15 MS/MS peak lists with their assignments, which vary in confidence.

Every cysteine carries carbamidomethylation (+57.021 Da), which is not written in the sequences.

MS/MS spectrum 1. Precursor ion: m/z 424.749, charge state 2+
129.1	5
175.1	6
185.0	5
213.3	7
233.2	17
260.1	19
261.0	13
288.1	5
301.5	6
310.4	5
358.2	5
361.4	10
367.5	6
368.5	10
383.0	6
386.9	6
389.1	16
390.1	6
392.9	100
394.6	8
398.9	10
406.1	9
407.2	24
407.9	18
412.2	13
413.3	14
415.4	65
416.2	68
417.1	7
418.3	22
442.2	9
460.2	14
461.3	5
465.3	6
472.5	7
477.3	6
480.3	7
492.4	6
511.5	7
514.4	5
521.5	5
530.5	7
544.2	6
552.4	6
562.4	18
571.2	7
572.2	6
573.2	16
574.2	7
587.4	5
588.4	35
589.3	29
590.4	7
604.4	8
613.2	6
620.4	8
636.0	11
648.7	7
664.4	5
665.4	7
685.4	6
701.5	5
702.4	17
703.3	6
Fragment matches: 260.1: y2; 573.2: y5; 701.5: y6; 702.4: b6; 571.2: b5-H2O; 389.1: b3 or y3; 442.2: b4-H2O or y4-H2O; 460.2: y4 or b4; 415.4: p-H2O++; 574.2: y5 isotope; 703.3: b6 isotope
Interpretation: M(ox)KIAELK, probability 80%; else M(ox)LAEKLK, probability 10%
More than one sequence is compatible with the scan.

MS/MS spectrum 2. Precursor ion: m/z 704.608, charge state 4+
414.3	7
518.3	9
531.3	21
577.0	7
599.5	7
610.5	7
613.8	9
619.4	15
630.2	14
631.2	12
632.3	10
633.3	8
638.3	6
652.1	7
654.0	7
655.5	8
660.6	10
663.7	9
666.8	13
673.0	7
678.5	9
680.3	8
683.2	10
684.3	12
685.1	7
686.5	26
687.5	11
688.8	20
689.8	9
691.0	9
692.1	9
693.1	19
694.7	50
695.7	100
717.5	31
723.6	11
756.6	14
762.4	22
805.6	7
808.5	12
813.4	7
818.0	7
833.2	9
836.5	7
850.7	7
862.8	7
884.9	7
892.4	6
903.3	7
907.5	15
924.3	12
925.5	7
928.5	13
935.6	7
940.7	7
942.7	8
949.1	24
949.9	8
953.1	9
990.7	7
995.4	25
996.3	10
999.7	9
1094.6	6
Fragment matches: 531.3: y4; 717.5: y6; 680.3: b6; 928.5: b8; 678.5: b11++; 762.4: b13++; 949.1: b16++; 999.7: b17++; 630.2: y5 or y16+++
Interpretation: DRPDPVTM(ox)IWKPAPFETTSVENIR, probability 90%
Modifications: oxidation on M8; Calculated monoisotopic mass: 2814.4011 Da

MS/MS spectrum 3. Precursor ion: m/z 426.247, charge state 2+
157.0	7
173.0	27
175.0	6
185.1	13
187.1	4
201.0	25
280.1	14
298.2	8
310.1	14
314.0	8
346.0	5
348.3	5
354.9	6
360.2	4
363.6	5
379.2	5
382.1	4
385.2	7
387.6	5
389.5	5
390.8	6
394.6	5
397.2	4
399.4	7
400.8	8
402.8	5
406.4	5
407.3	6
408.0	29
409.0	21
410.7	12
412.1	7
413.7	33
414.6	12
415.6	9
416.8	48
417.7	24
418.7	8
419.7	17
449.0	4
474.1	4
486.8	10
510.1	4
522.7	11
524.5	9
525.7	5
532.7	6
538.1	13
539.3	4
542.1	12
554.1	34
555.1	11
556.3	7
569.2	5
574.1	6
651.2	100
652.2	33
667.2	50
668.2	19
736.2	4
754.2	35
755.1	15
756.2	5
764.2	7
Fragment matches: 310.1: y2; 538.1: y4; 651.2: y5; 201.0: b2; 314.0: b3; 542.1: b5; 408.0: y3-NH3; 173.0: a2; 416.8: p-H2O++; 652.2: y5 isotope
Interpretation: SILLDYK, probability 40%

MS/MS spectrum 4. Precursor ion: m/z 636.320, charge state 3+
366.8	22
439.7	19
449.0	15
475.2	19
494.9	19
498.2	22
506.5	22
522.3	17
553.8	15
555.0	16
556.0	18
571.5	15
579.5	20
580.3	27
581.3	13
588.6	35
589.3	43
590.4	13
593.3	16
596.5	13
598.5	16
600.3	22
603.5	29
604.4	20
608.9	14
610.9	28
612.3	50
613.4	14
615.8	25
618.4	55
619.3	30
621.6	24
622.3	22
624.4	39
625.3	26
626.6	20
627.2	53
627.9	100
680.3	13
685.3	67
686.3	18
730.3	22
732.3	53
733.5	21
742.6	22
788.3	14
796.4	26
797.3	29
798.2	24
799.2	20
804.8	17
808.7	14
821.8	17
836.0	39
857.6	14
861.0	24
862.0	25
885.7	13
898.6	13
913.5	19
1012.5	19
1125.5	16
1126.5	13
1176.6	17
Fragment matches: nothing assigned
Interpretation: not identified

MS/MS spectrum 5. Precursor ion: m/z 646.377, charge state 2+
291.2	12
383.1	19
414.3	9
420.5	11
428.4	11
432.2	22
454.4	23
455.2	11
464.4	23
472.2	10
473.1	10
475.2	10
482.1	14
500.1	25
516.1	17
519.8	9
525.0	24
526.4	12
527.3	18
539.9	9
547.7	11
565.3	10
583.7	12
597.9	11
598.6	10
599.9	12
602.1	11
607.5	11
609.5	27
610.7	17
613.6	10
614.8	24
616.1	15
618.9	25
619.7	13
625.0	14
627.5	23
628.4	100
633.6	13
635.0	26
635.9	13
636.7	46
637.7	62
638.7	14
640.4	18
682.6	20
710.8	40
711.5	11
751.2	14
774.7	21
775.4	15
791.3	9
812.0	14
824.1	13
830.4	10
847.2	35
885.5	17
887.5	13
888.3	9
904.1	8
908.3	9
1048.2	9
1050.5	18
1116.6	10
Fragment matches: nothing assigned
Interpretation: none found

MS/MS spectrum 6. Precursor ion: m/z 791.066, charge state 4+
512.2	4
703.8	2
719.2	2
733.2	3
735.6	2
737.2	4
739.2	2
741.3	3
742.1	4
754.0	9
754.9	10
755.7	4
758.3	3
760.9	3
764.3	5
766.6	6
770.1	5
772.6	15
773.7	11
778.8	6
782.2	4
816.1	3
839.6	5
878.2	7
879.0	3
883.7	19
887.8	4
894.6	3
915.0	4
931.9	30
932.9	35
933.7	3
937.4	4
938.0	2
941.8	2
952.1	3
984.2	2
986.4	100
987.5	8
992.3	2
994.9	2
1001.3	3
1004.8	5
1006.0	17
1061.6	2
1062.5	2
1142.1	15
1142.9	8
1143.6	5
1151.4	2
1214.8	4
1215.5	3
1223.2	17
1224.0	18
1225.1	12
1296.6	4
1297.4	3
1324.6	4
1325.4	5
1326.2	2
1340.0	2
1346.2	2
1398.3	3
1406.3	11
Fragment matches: nothing assigned
Interpretation: unidentified

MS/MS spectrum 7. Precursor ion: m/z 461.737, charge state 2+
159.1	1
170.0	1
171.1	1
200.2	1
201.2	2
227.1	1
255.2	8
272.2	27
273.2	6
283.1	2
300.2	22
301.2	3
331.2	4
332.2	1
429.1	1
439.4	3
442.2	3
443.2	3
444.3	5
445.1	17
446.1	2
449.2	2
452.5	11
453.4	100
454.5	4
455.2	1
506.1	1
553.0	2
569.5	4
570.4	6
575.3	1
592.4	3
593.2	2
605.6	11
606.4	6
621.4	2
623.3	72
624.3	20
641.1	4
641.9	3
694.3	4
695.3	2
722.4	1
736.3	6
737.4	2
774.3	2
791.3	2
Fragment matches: 331.2: y3; 623.3: y5; 736.3: y6; 300.2: b2; 592.4: b4; 442.2: y4-H2O; 283.1: b2-NH3; 445.1: b3-H2O; 272.2: a2; 452.5: p-H2O++; 446.1: b3-H2O isotope; 624.3: y5 isotope; 737.4: y6 isotope
Interpretation: WLYEPSK, probability 55%

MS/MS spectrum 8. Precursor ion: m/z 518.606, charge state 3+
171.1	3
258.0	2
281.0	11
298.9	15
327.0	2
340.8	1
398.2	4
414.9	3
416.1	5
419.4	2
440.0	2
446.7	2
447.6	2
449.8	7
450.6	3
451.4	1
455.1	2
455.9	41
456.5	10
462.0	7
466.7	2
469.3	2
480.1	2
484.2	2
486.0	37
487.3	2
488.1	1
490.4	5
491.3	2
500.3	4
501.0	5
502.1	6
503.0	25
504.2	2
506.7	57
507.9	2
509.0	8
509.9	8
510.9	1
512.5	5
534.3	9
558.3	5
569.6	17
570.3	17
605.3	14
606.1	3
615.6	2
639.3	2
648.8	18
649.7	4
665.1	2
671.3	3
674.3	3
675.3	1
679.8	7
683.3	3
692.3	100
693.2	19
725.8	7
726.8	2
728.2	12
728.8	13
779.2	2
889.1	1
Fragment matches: nothing assigned
Interpretation: not identified

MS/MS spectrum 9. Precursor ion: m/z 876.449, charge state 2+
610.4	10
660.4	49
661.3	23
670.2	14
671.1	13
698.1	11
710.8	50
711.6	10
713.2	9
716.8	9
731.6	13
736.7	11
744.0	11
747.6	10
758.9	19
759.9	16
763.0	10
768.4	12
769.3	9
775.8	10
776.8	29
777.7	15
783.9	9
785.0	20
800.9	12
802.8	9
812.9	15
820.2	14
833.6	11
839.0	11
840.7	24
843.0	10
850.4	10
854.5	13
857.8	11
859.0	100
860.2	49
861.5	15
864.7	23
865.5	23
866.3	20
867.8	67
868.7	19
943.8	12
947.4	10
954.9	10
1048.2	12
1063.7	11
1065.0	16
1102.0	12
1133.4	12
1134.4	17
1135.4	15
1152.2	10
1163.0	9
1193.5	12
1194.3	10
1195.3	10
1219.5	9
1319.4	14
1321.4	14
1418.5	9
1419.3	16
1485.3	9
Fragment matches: nothing assigned
Interpretation: unassigned

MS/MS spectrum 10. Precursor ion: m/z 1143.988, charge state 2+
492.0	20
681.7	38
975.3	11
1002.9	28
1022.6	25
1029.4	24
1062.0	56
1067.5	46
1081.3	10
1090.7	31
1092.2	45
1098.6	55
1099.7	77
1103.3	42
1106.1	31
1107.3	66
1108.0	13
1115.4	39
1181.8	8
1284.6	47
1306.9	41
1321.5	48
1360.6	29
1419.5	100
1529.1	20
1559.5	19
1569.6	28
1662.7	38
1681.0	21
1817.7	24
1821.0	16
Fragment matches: nothing assigned
Interpretation: no confident match

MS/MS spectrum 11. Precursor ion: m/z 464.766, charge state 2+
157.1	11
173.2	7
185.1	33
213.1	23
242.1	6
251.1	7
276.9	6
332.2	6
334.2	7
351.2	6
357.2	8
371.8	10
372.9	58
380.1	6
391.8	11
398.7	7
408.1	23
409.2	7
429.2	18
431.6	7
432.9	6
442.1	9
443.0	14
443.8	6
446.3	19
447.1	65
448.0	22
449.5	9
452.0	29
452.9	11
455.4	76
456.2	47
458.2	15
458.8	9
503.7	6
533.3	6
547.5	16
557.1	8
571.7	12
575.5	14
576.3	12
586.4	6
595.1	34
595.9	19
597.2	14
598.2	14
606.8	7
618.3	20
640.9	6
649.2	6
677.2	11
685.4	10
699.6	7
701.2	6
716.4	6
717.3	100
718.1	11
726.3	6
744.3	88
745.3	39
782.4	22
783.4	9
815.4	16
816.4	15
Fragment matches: 597.2: y5; 744.3: y6; 372.9: y6++; 815.4: y7; 185.1: b2; 332.2: b3; 782.4: b7; 391.8: b7++; 726.3: y6-H2O; 157.1: a2; 455.4: p-H2O++; 745.3: y6 isotope; 783.4: b7 isotope
Interpretation: LAFEHIAK, probability 60%

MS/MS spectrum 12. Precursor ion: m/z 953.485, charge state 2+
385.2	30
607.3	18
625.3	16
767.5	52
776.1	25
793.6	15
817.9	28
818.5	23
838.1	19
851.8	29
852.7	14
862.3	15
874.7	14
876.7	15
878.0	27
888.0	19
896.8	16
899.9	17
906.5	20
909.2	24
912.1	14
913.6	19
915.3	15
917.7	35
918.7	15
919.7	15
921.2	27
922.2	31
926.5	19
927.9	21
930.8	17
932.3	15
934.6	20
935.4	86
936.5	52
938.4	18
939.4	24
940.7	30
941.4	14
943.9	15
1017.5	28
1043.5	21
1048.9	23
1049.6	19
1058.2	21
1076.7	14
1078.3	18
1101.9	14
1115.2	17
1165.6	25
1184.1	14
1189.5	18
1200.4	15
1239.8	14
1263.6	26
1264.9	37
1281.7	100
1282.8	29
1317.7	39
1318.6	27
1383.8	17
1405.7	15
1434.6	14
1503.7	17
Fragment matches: nothing assigned
Interpretation: not identified

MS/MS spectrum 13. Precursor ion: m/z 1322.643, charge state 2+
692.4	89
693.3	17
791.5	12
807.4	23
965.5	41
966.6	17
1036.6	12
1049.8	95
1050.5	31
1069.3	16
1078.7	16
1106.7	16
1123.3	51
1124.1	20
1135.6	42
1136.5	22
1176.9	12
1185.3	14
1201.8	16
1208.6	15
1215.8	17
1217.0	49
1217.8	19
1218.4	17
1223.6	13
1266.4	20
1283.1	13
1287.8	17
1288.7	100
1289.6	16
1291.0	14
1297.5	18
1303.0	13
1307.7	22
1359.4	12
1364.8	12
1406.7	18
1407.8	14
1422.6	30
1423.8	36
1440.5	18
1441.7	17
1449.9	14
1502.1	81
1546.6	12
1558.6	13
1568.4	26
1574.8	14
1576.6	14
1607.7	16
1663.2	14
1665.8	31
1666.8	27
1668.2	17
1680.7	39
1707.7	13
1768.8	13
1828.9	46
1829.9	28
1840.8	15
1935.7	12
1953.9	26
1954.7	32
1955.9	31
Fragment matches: 1449.9: y13; 1423.8: b12; 1680.7: b15; 1576.6: b14-NH3
Interpretation: (ac)-MENLRSMGYAVEGLSFDSDLVIR, probability 25%; else LYIDSQGGSDVASQSSGRTSSVATGGR as its M+1 isotope, probability 5%
More than one sequence is compatible with the scan.

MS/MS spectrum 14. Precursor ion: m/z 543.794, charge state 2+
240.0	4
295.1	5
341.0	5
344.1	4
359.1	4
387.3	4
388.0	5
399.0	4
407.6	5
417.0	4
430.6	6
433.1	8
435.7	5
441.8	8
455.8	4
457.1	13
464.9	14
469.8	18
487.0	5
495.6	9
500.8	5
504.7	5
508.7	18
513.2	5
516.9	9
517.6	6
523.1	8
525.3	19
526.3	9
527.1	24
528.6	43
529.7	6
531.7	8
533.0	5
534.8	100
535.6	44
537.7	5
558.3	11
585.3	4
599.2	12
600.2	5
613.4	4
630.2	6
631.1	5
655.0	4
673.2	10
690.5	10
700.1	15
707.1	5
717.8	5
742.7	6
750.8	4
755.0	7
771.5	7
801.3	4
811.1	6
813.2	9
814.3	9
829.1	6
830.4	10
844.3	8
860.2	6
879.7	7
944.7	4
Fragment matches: 457.1: y5; 528.6: y6; 599.2: y7; 700.1: y8; 464.9: y10++; 630.2: b7; 240.0: b3-H2O; 359.1: a4; 534.8: p-H2O++; 529.7: y6 isotope; 600.2: y7 isotope
Interpretation: ASVETAAPAAAK, probability 85%
Modifications: none; Calculated monoisotopic mass: 1085.5717 Da

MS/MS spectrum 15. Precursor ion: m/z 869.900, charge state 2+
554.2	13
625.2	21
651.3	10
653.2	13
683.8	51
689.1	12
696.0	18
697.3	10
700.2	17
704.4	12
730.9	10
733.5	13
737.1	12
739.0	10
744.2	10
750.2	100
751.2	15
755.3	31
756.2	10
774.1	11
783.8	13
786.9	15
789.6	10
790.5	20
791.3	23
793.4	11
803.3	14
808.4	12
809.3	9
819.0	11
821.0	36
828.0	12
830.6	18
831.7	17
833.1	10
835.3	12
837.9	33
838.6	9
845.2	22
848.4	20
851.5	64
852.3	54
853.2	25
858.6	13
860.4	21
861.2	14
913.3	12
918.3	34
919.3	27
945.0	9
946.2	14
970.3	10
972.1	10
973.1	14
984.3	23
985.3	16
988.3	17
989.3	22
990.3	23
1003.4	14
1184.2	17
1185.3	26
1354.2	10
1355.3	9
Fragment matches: 554.2: y4; 625.2: y5; 696.0: y6; 1184.2: y10; 1354.2: y12; 1185.3: b12; 1355.3: y12 isotope
Interpretation: TGPEGLNNM(ox)LAAYEDK, probability 80%

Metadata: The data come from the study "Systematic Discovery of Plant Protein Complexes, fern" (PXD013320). In terms of species, the sample is from Ceratopteris richardii. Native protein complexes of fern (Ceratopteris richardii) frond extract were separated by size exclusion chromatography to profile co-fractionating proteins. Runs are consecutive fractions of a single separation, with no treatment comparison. enzyme=trypsin. The measurements were made on Orbitrap Fusion. Expect fragment mass errors of up to 0.5 m/z.